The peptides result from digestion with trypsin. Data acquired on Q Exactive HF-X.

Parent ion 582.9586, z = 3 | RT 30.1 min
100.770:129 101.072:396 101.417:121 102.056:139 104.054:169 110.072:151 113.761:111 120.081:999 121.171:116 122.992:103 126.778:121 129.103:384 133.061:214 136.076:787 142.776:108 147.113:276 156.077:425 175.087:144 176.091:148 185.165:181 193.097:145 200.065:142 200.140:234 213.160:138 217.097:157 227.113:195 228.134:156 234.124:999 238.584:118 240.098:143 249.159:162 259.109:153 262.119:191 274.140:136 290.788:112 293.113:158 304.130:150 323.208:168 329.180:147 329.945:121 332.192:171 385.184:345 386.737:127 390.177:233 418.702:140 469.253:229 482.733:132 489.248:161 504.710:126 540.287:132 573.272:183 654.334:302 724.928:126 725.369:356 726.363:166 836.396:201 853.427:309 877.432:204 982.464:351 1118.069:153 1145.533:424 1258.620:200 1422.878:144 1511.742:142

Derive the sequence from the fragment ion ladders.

The neutral mass is 1745.854 Da for the 3+ precursor at m/z 582.9586.

Here is the y series, read from the C-terminus and starting from water plus a proton (19.018):
y1 147.113: +128.095 = K
y3 332.192: +185.079 = tentatively A + N, or G + Q, order unknown
y4 469.253: +137.061 = H
y5 540.287: +71.034 = A
y6 654.334: +114.047 = N
y7 725.369: +71.035 = A
y8 853.427: +128.058 = Q
y9 982.464: +129.037 = E
y10 1145.533: +163.069 = Y
y11 1258.620: +113.087 = L/I
Between the last y ion and the whole peptide (MH+): 488.24 = an unresolved gap

Beginning at a proton (1.007), read the b ions from the N-terminus:
b2 262.119: +261.112 = tentatively F + N, order unknown
b3 390.177: +128.058 = Q
b4 489.248: +99.071 = V

These singly charged ions give only part of the sequence: {261.112}QVLYEQANAH{185.079}K. Mass does not tell L from I, so L stands for either.

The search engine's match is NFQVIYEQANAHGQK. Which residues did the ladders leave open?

The gap of 261.112 is NF, calculated 261.111.
The gap of 185.079 is GQ, calculated 185.080.
Peptide mass: 1745.849 Da (calculated).

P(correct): 0.99
Fragment matches: 101.072 -> immonium Q, 102.056 -> immonium E, 110.072 -> immonium H, 120.081 -> immonium F, 129.103 -> y1-H2O, 136.076 -> immonium Y, 147.113 -> y1, 185.165 -> internal VI-CO, 200.140 -> internal QV-CO, 213.160 -> internal VI, 228.134 -> internal QV, 234.124 -> a2, 262.119 -> b2, 293.113 -> internal YE, 332.192 -> y3, 385.184 -> internal QANA, 390.177 -> b3, 418.702 -> y8-NH3^2+, 469.253 -> y4, 482.733 -> y9-H2O^2+, 489.248 -> b4, 540.287 -> y5, 573.272 -> y10^2+, 654.334 -> y6, 725.369 -> y7, 836.396 -> y8-NH3, 853.427 -> y8, 982.464 -> y9, 1145.533 -> y10, 1258.620 -> y11